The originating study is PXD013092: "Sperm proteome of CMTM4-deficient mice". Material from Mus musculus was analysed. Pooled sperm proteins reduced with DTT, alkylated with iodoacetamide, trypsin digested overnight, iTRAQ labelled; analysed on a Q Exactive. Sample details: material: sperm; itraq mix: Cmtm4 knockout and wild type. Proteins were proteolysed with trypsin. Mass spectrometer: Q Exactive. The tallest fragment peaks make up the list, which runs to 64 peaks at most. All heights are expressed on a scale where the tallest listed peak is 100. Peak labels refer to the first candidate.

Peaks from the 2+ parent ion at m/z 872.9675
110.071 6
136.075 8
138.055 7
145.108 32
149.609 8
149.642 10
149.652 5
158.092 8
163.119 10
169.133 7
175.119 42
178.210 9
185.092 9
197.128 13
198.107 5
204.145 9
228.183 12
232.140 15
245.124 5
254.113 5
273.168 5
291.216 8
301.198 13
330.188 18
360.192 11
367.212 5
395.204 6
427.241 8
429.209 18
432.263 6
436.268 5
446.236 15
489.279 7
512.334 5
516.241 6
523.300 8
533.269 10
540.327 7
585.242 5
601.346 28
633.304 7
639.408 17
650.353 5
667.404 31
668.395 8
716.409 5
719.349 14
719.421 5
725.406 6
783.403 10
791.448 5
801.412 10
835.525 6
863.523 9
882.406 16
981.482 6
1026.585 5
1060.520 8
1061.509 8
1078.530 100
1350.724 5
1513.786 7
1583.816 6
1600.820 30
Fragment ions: 175.119 (y1 +R) | 446.236 (y4 +PSS) | 533.269 (y5 +S) | 719.349 (y6 +W) | 882.406 (y7 +Y) | 981.482 (y8 +V) | 1078.530 (y9 +P) | 1350.724 (y10 +K(itraq4)) | 1513.786 (y11 +Y) | 232.140 (b1 +(itraq4)-S) | 395.204 (b2 +Y) | 667.404 (b3 +K(itraq4)) | 863.523 (b5 +PV) | 1026.585 (b6 +Y) | 650.353 (b8^2 +WS) | 158.092 (y1-NH3) | 245.124 (y2-NH3) | 429.209 (y4-NH3) | 516.241 (y5-NH3) | 1060.520 (y9-H2O) | 1061.509 (y9-NH3) | 204.145 (a1) | 367.212 (a2) | 639.408 (a3) | 835.525 (a5) | 169.133 (internal PV-CO) | 185.092 (internal SP) | 197.128 (internal PV) | 360.192 (internal PVY) | 436.268 (internal YK(itraq4)) | 633.304 (internal PVYWS) | 136.075 (imm(Y)) | 145.108 (tag ion)
Ranking: {"(itraq4)-SYK(itraq4)PVYWSPSSR": 0.99}
Formula: C76[13C]6H121N19[15N]2O21 | Bond coverage: 9 of 11 | Protein: Isoleucine--tRNA ligase, mitochondrial (Iars2, Q8BIJ6) | Observed mass: 1743.920 Da | Order taken from the database: P9-S11